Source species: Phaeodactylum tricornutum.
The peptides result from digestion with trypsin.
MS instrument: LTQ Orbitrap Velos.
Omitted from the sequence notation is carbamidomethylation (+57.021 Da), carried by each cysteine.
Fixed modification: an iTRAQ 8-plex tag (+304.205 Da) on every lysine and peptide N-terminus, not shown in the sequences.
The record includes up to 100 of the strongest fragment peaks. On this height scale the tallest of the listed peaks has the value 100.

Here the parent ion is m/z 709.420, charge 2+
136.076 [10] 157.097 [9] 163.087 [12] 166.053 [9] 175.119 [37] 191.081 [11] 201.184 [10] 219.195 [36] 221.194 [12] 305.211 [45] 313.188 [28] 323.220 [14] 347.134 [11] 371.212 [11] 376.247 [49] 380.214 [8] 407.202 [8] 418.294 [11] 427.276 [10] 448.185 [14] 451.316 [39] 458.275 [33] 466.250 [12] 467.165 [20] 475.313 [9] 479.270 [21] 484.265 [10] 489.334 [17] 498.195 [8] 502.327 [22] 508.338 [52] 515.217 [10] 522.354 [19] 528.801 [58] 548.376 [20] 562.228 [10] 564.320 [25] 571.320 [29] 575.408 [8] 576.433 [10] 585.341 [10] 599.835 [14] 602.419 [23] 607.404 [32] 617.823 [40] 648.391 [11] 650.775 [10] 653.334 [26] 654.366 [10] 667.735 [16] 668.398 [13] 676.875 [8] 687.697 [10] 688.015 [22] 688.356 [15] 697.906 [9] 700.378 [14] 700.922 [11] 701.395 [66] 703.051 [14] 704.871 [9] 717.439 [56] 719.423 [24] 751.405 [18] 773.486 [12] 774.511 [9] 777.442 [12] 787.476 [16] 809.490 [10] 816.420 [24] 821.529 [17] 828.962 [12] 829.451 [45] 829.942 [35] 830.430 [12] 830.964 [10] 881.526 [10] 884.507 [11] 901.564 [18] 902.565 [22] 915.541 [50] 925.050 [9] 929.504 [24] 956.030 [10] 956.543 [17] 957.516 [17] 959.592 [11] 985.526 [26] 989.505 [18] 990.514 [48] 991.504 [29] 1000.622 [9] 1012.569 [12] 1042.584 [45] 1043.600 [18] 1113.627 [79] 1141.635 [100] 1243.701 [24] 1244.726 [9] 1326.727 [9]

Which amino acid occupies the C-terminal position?
Arginine (R)

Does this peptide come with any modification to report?
Nope.

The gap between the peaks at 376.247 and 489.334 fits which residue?
For a gap of 113.087, the match is leucine or isoleucine (L/I), with residue mass 113.084.

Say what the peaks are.
175.119: y1, 701.395: y6, 816.420: y7, 929.504: y8, 1042.584: y9, 376.247: b1, 489.334: b2, 602.419: b3, 717.439: b4, 1000.622: b7, 1243.701: b9, 305.211: tag ion

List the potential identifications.
1) ALIDLGIQDR - 99%

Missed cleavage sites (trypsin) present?
Count: 0.